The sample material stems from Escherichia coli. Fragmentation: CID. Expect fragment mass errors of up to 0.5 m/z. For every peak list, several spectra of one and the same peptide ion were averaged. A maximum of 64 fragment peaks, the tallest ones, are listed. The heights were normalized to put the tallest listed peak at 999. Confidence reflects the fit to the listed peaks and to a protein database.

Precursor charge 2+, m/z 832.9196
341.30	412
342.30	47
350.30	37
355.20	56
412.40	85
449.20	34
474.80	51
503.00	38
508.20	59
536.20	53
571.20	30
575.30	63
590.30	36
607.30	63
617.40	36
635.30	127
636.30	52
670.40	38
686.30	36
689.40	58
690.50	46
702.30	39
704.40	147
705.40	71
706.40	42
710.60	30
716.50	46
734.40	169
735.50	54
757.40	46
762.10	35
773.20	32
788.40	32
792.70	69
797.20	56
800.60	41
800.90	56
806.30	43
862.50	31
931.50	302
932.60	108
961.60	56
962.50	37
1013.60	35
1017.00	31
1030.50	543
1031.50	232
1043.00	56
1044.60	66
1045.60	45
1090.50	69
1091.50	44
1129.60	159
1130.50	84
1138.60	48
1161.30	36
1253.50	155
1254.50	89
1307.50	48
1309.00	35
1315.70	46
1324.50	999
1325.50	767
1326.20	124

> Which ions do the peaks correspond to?
341.30: y3
412.40: y4
508.20: a4
536.20: b4
575.30: y5
607.30: a5
617.40: b5-H2O
635.30: b5
636.30: b5 iso1
686.30: y6-H2O
704.40: y6
705.40: y6 iso1
734.40: b6
735.50: b6 iso1
931.50: y8
932.60: y8 iso1
961.60: b8
962.50: b8 iso1
1013.60: y9-NH3
1030.50: y9
1031.50: y9 iso1
1090.50: b9
1091.50: b9 iso1
1129.60: y10
1130.50: y10 iso1
1253.50: b10
1254.50: b10 iso1
1315.70: y11
1324.50: b11
1325.50: b11 iso1

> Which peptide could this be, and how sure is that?
YADWVVVQEYAPPK (0.99)

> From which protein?
Ribosomal RNA large subunit methyltransferase K/L (rlmL, P75864), residues 435 to 448.

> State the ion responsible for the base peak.
m/z 1324.50 = b11; the first 11 residues (YADWVVVQEYA), charge 1+.